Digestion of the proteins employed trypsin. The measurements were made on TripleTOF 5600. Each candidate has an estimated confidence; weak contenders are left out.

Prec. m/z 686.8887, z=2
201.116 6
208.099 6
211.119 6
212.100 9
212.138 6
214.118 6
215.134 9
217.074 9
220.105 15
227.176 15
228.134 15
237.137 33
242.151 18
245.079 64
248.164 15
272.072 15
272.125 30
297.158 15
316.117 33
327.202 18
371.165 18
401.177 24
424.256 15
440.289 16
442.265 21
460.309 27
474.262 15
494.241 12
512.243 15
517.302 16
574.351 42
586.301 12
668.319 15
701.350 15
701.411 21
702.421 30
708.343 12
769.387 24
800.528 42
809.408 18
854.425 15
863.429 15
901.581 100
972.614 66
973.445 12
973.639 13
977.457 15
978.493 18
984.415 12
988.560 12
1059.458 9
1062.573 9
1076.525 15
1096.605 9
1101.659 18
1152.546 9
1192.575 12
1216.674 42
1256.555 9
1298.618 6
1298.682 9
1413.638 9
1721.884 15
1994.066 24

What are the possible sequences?
GVDEATIINVLTK
Confidence: firm

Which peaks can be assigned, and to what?
901.581 -> y(8)+, 972.614 -> y(9)+, 574.351 -> y(5)+, 800.528 -> y(7)+, 1216.674 -> y(11)+, 316.117 -> int(DEA), 272.125 -> b(3)+, 460.309 -> y(4)+, 401.177 -> b(4)+, 327.202 -> int(INV), 1101.659 -> y(10)+, 440.289 -> int(IINV), 248.164 -> y(2)+, 668.319 -> b(7)-H2O+

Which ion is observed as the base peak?
The signal at m/z 901.581 corresponds to y(8)+, namely the last 8 residues (TIINVLTK), charge 1+.

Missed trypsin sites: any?
The peptide contains none.

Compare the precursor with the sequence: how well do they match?
Using the theoretical m/z of 686.8877, one obtains an error of +1.4 ppm.

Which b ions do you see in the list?
b3 and b4.